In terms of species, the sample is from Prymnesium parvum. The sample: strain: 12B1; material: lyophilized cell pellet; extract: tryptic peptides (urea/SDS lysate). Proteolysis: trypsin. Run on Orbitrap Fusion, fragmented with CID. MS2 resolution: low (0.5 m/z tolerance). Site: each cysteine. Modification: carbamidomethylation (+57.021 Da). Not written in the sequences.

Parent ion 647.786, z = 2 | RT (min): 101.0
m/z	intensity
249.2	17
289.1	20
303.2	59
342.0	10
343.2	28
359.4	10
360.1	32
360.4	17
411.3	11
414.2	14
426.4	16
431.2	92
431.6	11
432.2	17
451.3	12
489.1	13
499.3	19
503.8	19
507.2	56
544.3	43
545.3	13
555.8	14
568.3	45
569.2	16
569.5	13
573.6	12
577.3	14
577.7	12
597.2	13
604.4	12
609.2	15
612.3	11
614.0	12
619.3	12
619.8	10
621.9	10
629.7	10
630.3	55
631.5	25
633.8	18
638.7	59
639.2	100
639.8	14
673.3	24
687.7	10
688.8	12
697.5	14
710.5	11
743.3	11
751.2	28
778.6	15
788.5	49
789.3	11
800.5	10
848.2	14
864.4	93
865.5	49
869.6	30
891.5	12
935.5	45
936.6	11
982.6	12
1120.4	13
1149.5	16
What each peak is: b2 (289.1), y2 (303.2), b3-H2O (342.0), b3 (360.1), y3-NH3 (414.2), y3 (431.2), b4-H2O (489.1), y8^2 (503.8), b4 (507.2), y4 (544.3), y4 M+1 (545.3), y9^2 (568.3), parent-H2O^2 (638.7), y5 (673.3), b6 (751.2), y6 (788.5), y6 M+1 (789.3), b7 (864.4), b7 M+1 (865.5), y7 (935.5), y7 M+1 (936.6), b9 (1120.4)
Ranked matches:
  [Formyl]-MEAFDELQQR	90%
Mods: formylation on the N-terminus
Molecular formula: C54H83N15O20S
Intensity explained: 52%
Bonds covered: 9 of 9
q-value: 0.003
From protein: Uncharacterized protein (AB1Y20_021636, A0AB34JJA2)
Species: Prymnesium parvum